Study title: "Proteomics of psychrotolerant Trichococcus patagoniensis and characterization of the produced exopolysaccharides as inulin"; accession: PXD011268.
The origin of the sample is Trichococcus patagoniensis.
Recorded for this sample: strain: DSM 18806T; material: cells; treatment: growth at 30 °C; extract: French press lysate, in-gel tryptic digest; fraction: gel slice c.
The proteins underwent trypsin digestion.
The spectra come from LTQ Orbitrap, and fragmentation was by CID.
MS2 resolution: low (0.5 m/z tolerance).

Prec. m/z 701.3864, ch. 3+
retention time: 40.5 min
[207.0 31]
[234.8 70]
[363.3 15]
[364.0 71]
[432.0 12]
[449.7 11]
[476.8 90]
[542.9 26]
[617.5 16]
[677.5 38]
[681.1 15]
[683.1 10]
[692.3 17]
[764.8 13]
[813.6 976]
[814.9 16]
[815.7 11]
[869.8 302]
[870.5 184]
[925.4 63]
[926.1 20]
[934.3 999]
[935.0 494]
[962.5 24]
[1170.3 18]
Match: AYELPVDEIQLNSIKEIK, probability 0.60
Precursor neutral mass: 2101.137 Da
Labelled peaks:
  934.3 y16^2
  813.6 y14^2
  869.8 y15^2
  476.8 b4
  364.0 b3
  234.8 b2
  925.4 y16-18^2
  677.5 y17^3
  207.0 a2
  542.9 y14^3